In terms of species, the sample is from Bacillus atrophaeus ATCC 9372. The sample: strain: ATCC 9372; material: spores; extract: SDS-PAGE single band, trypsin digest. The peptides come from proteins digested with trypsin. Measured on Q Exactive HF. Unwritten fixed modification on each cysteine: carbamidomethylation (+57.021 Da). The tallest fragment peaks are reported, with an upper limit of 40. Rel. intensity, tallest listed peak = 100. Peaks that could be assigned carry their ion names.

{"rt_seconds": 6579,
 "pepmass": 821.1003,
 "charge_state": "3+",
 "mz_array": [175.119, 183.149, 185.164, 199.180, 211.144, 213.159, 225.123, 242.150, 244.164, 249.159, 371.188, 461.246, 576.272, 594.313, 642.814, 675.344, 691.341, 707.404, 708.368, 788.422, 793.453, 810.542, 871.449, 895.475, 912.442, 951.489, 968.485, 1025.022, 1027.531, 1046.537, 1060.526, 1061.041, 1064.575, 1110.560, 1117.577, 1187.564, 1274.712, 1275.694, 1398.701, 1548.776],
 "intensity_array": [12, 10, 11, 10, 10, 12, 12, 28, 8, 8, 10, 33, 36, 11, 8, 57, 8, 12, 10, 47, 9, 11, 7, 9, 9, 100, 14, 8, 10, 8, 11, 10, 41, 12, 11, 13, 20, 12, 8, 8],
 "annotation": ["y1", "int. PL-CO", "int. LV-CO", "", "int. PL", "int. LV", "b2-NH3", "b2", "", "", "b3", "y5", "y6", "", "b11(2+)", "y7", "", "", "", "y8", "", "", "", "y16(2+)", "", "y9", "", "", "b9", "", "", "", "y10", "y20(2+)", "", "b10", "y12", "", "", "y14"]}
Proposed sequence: IQETAEKLNCPLIYLVDSAGAR
ID confidence: 99%
PTMs: only the fixed ones
Formula: C107H177N29O35S
Calculated monoisotopic mass: 2460.2683 Da
Intensity explained: 73%
Cleavages seen: 14 of 21
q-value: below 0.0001
From protein: Propionyl-CoA carboxylase (BATR1942_07155, A0ABM5LWY5)
Residues: 103-124
Organism: Bacillus atrophaeus
Observed mass: 2460.279 Da
Residues the ladder does not order: I1-Q2, T4-E6, K7-L8, S18-A21